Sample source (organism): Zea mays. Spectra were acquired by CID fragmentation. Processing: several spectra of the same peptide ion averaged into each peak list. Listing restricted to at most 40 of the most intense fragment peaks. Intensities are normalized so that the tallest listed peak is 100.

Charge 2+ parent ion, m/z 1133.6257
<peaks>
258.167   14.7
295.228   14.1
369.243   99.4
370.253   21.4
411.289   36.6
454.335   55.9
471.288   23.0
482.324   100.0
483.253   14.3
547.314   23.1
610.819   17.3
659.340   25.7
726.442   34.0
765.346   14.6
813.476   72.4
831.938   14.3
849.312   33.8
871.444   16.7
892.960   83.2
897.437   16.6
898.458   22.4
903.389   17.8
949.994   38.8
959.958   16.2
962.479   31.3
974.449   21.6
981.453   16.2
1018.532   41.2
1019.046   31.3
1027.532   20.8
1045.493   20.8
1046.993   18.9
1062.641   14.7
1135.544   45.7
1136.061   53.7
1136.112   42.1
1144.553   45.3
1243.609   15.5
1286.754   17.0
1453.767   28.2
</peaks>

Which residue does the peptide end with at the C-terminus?
Arginine [R].

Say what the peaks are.
y5 at 659.340 | y7 at 903.389 | y8 at 974.449 | y9 at 1045.493 | y10 at 1144.553 | y11 at 1243.609 | y13 at 1453.767 | y16++ at 892.960 | b4 at 369.243 | b5 at 482.324 | b7 at 726.442 | b8 at 813.476 | a5 at 454.335 | int ALLL at 411.289 | int LLPF at 471.288 | b4 isotope at 370.253

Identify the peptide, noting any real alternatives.
AALLLPFSPIVVAADENEQIR
Confidence in the match: secure, 99%